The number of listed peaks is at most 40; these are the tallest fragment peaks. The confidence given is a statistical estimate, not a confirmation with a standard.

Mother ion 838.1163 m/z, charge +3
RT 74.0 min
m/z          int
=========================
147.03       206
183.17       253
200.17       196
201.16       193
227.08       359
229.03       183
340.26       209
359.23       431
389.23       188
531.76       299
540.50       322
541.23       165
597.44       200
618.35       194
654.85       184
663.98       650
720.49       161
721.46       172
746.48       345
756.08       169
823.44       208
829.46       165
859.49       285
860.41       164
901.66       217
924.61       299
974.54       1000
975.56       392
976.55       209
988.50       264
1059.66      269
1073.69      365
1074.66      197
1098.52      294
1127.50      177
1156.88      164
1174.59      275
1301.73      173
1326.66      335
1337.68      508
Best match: AQALRGPETSSLDLVDIQTQLEK 0.99
Modified residues: none
Elemental formula: C107H182N30O39
Calculated monoisotopic mass: 2511.3180 Da
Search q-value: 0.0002
Protein match: PEX5-related protein (Pex5l, D3YYH0)
Taxon: Mus musculus
Precursor neutral mass: 2511.327 Da
Order taken from the database: A1-Q2, A3-R5, P7-E8, T19-Q20, L21-E22
Peaks accounted for:
m/z 147.03: y1
m/z 389.23: y3
m/z 618.35: y5
m/z 746.48: y6
m/z 859.49: y7
m/z 974.54: y8
m/z 1073.69: y9
m/z 1301.73: y11
m/z 200.17: b2
m/z 540.50: b5
m/z 597.44: b6
m/z 823.44: b8
m/z 924.61: b9
m/z 1098.52: b11
m/z 1326.66: b13
m/z 663.98: b13(2+)
m/z 720.49: b14(2+)
m/z 183.17: b2-NH3
m/z 654.85: b13-H2O(2+)
m/z 1174.59: b22-H2O(2+)
m/z 541.23: b11-H2O(2+) or b11-NH3(2+)
m/z 860.41: y7 M+1
m/z 975.56: y8 M+1
m/z 1074.66: y9 M+1

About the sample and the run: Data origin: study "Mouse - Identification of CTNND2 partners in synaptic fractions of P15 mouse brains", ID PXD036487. Source species: Mus musculus. Experimental condition: strain: Swiss; material: brain synaptic membrane fraction; time: postnatal day 15. The peptides come from proteins digested with trypsin. For these measurements the instrument was Orbitrap Fusion and fragmentation was done by HCD. Low-resolution MS/MS; allow 0.5 m/z on fragment masses.